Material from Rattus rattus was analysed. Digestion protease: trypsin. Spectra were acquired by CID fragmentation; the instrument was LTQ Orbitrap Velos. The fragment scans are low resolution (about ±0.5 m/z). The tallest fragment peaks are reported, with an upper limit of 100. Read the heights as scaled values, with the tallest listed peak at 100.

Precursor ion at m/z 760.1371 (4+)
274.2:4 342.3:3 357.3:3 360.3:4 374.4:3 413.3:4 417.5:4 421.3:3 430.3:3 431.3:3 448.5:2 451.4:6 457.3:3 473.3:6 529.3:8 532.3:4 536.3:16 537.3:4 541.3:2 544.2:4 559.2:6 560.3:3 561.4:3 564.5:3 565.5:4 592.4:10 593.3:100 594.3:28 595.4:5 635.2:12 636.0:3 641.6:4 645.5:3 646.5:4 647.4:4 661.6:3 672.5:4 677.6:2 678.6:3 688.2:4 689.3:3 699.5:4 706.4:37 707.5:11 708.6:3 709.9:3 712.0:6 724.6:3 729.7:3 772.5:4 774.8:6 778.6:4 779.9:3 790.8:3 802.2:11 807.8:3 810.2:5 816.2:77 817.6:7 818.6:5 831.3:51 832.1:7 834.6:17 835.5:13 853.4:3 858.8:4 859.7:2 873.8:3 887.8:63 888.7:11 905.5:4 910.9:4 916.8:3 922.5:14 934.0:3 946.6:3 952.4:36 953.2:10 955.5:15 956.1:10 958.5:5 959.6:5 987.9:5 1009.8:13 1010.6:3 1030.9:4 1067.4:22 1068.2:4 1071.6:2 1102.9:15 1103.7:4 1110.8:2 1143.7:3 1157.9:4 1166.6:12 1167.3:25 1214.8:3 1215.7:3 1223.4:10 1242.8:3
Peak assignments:
274.2	y2
421.3	y3
536.3	y4
593.3	y5
706.4	y6
834.6	y7
905.5	y8
831.3	b12^2
887.8	b13^2
952.4	b14^2
1009.8	b15^2
1067.4	b16^2
1102.9	b17^2
1166.6	b18^2
1223.4	b19^2
537.3	y4 M+1
594.3	y5 M+1
707.5	y6 M+1
Best match: (itraq8)-FAGLSLM(ox)QLHELLEDDAQLGDM(ox)VR
Est. probability: 0.99
Modified residues: an iTRAQ 8-plex tag on the N-terminus, oxidation on M7 and oxidation on M22; Chemical formula: C124[13C]7H213N34[15N]O43S2; Calculated monoisotopic mass: 3036.5203 Da; Precursor error: -0.3 ppm; Neutral mass: 3036.519 Da